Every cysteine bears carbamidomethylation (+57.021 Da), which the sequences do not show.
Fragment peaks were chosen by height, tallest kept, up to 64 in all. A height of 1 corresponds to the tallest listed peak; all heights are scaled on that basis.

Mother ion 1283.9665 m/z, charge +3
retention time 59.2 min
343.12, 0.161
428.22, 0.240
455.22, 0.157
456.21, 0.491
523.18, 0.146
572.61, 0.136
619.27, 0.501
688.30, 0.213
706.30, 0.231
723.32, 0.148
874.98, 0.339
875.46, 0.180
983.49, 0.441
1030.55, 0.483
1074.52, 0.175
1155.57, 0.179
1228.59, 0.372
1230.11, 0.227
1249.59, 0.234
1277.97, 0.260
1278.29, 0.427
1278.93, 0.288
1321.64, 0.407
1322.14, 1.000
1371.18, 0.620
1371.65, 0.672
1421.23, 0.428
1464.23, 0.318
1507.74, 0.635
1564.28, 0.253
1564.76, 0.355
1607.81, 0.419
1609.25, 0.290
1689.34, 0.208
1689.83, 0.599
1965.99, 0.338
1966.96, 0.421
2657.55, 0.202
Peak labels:
1965.99  y17+
983.49  y17++
1228.59  y22++
1321.64  y24++ +SV
1371.18  y25++ +V
1464.23  y27++ +SV
1507.74  y28++ +S
1564.28  y29++ +L
1607.81  y30++ +S
1689.34  y31++ +Y
723.32  b7+
343.12  b4-NH3+
455.22  b5-H2O+
456.21  b5-NH3+
619.27  b6-NH3+
706.30  b7-NH3+
1277.97  prec-H2O+++
1278.29  prec-NH3+++
1322.14  y24++ isotope
Putative peptide: QSSGLYSLSSVVSVTSSSQPVTCNVAHPATNTK(+114.03)VDK
Conf.: 0.25
Close rivals: QSSGLYSLSSVVSVTSSSQPVTCNVAHPATNTKVDK(+114.03) (confidence 0.10); other (confidence 0.65)
Observed mass: 3848.878 Da

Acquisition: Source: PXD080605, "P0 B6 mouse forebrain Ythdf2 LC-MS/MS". The sample was sourced from Mus musculus. The sample: strain: C57BL/6; material: forebrain; time: postnatal day 0; genotype: wild type; treatment: Ythdf2 antibody pull-down; extract: co-immunoprecipitation, in-gel digest. For digestion, trypsin was used. Precursors were fragmented using HCD; instrument: Q Exactive Plus.